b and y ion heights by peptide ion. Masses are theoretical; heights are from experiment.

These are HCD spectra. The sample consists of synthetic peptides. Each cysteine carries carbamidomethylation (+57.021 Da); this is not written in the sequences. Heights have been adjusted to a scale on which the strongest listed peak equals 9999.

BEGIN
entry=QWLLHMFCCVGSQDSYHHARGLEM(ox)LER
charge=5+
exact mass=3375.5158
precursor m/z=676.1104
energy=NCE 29
667.98 [9999] (y17³⁺)
614.32 [3037] (y10²⁺)
701.00 [2174] (y18³⁺)
754.34 [2135] (y19³⁺)
1001.46 [2096] (y17²⁺)
648.97 [1918] (y16³⁺)
682.85 [1720] (y11²⁺)
865.41 [1634] (y14²⁺)
538.93 [1310] (y13³⁺)
175.12 [1274] (y1)
764.38 [996] (y12²⁺)
807.89 [970] (y13²⁺)
929.44 [843] (y15²⁺)
545.79 [834] (y9²⁺)
455.57 [744] (y11³⁺)
619.96 [722] (y15³⁺)
972.95 [621] (y16²⁺)
807.69 [588] (y20³⁺)
577.27 [448] (y14³⁺)
856.71 [431] (y21³⁺)
809.41 [430] (b6)
1051.00 [420] (y18²⁺)
315.15 [386] (b2)
478.74 [375] (b7²⁺)
510.27 [247] (y8²⁺)
428.23 [246] (b3)
558.76 [233] (b8²⁺)
678.37 [232] (b5)
END

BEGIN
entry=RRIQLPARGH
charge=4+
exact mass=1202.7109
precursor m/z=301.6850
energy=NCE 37
156.08 [9999] (y1)
277.68 [6830] (b4²⁺)
537.29 [4045] (y5)
440.24 [3432] (y4)
157.11 [2883] (b2²⁺)
213.10 [2341] (y2)
269.15 [1824] (y5²⁺)
426.29 [1092] (b3)
369.20 [795] (y3)
554.35 [731] (b4)
334.22 [646] (b5²⁺)
313.21 [538] (b2)
213.65 [525] (b3²⁺)
END

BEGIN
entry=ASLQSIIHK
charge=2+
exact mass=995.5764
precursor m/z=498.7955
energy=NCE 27
597.37 [9999] (y5)
725.43 [9735] (y6)
419.76 [9364] (y7²⁺)
463.28 [7143] (y8²⁺)
838.51 [3938] (y7)
284.17 [3574] (y2)
147.11 [3357] (y1)
159.08 [2373] (b2)
850.48 [2015] (b8)
397.26 [1874] (y3)
510.34 [1678] (y4)
363.22 [1360] (y6²⁺)
400.22 [989] (b4)
272.16 [728] (b3)
925.55 [609] (y8)
600.34 [573] (b6)
713.42 [397] (b7)
END

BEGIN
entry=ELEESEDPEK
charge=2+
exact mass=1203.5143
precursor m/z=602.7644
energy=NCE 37
373.21 [9999] (y3)
704.31 [2946] (y6)
833.35 [1824] (y7)
488.24 [1643] (y4)
962.39 [1626] (y8)
147.11 [1144] (y1)
243.13 [1023] (b2)
276.16 [748] (y2)
617.28 [730] (y5)
372.18 [138] (b3)
1075.48 [73] (y9)
352.66 [42] (y6²⁺)
END

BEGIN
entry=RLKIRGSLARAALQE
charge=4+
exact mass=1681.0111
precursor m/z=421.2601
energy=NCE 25
469.64 [9999] (b13³⁺)
512.33 [5390] (b14³⁺)
431.95 [1947] (b12³⁺)
148.06 [1137] (y1)
408.27 [83] (b11³⁺)
334.24 [56] (b5²⁺)
703.96 [43] (b13²⁺)
384.59 [40] (b10³⁺)
647.41 [32] (b12²⁺)
498.33 [27] (b9²⁺)
276.12 [23] (y2)
END

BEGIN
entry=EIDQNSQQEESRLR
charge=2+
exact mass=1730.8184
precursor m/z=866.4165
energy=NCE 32
687.84 [9999] (y11²⁺)
801.90 [1725] (y13²⁺)
175.12 [1463] (y1)
745.35 [908] (y12²⁺)
531.34 [863] (y4)
660.38 [452] (y5)
288.20 [416] (y2)
566.79 [408] (y9²⁺)
623.81 [402] (y10²⁺)
243.13 [168] (b2)
1444.63 [158] (b12)
600.26 [135] (b5)
1557.71 [133] (b13)
END

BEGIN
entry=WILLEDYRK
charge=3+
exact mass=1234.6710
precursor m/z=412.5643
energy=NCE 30
710.35 [9999] (y5)
823.43 [7861] (y6)
466.28 [7602] (y3)
581.30 [6098] (y4)
147.11 [4531] (y1)
233.64 [4516] (y3²⁺)
412.22 [4309] (y6²⁺)
468.76 [3513] (y7²⁺)
936.51 [1676] (y7)
291.16 [873] (y4²⁺)
END

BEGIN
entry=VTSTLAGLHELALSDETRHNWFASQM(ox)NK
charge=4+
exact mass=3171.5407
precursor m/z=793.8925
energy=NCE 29
201.12 [9999] (b2)
991.48 [6948] (y26³⁺)
891.09 [3947] (y23³⁺)
1025.16 [2629] (y27³⁺)
867.42 [2259] (y22³⁺)
928.79 [2171] (y24³⁺)
933.91 [2123] (y15²⁺)
962.47 [1976] (y25³⁺)
694.32 [1534] (y6)
990.46 [1451] (y16²⁺)
623.28 [1437] (y5)
841.39 [1384] (y7)
1082.52 [1339] (y18²⁺)
810.71 [1204] (y20³⁺)
1215.57 [1188] (y20²⁺)
768.36 [1135] (y12²⁺)
1147.04 [1107] (y19²⁺)
261.16 [1064] (y2)
971.47 [976] (b26³⁺)
1027.47 [809] (y8)
408.19 [797] (y3)
832.88 [708] (y13²⁺)
922.46 [659] (b25³⁺)
147.11 [516] (y1)
848.41 [512] (y21³⁺)
890.40 [501] (y14²⁺)
1193.65 [459] (b12)
1300.62 [453] (y22²⁺)
389.20 [452] (b4)
502.29 [372] (b5)
505.27 [314] (b10²⁺)
536.25 [313] (y4)
660.64 [297] (y16³⁺)
827.08 [248] (b22³⁺)
573.32 [239] (b6)
622.94 [231] (y15³⁺)
597.33 [224] (b12²⁺)
716.03 [197] (b20³⁺)
END

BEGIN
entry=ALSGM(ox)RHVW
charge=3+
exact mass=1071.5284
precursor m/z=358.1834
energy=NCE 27
444.71 [9999] (y7²⁺)
205.10 [3918] (y1)
501.25 [2510] (y8²⁺)
304.17 [2049] (y2)
185.13 [1889] (b2)
401.19 [1067] (y6²⁺)
888.41 [638] (y7)
801.38 [489] (y6)
597.33 [321] (y4)
769.38 [209] (b7)
744.36 [163] (y5)
441.22 [139] (y3)
END